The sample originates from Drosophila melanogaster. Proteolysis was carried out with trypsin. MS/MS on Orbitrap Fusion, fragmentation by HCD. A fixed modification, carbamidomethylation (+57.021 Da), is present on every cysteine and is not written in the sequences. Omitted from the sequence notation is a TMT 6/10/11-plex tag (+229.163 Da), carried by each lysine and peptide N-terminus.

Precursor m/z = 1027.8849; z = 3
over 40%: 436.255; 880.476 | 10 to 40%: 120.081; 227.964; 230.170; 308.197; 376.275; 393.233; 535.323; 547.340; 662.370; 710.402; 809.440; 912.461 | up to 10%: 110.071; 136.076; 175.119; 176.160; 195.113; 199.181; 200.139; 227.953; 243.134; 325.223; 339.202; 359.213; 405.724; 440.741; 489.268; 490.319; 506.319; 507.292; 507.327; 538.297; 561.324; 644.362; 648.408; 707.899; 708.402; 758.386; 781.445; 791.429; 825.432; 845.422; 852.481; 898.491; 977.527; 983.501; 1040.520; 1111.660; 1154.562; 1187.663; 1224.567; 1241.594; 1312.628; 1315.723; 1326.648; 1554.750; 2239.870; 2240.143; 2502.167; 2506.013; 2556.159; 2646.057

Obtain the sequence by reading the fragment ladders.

The precursor at m/z 1027.8849, charge 3+, has a neutral mass of 3080.633 Da.

The y-ion series, read from the C-terminus, with a start of 19.018 (water plus a proton):
y1 376.275: +357.257 = K(+229.16)
y2 490.319: +114.044 = N
y3 547.340: +57.021 = G
y4 710.402: +163.062 = Y
y5 825.432: +115.030 = D
y6 912.461: +87.029 = S
y7 983.501: +71.040 = A
y8 1040.520: +57.019 = G
y9 1154.562: +114.042 = N
y10 1241.594: +87.032 = S
y11 1312.628: +71.034 = A
y13 1554.750: +242.122 = a gap, perhaps E + L/I
Final y -> MH+: 1526.89 = a gap (residues unknown)

b ladder (N-terminus first), start = proton (1.007):
b1 393.233: +392.226 = Y with the terminal +229.16
b3 561.324: +168.091 = a gap, perhaps A + P
b4 662.370: +101.046 = T
b5 809.440: +147.070 = F
b6 880.476: +71.036 = A
b7 977.527: +97.051 = P
b9 1187.663: +210.136 = a gap, perhaps L/I + P
b10 1315.723: +128.060 = Q

Between the cleavages of b 1315.723 and y 1554.750, by the precursor mass: 212.17 = a gap (residues unknown)

From these steps alone: Y[168.091 Da]TFAP[210.136 Da]Q[212.17 Da][242.122 Da]ASNGASDYGNK.

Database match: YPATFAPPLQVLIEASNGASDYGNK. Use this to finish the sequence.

The gap of 168.091 is PA, calculated 168.090.
The gap of 210.136 is PL, calculated 210.137.
The gap of 212.17 is VL, calculated 212.152.
The gap of 242.122 is IE, calculated 242.127.
Calculated mass 3080.622 Da; observed 3080.633 Da.

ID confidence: confident, 99%
Ions assigned:
880.476: b6
436.255: PPLQ internal
230.170: intact tag
809.440: b5
710.402: y4
535.323: PPLQV internal
376.275: y1
662.370: b4
547.340: y3
308.197: PPL internal
393.233: b1
120.081: immonium F
912.461: y6
1040.520: y8
1241.594: y10
852.481: a6
1187.663: b9
136.076: immonium Y
648.408: PPLQVL internal
825.432: y5
1312.628: y11
339.202: PLQ internal
983.501: y7
490.319: y2
1154.562: y9
781.445: a5
1315.723: b10
561.324: b3
791.429: b5-H2O
977.527: b7
1224.567: y10-NH3
243.134: IE internal
195.113: PP internal
644.362: b4-H2O
1554.750: y13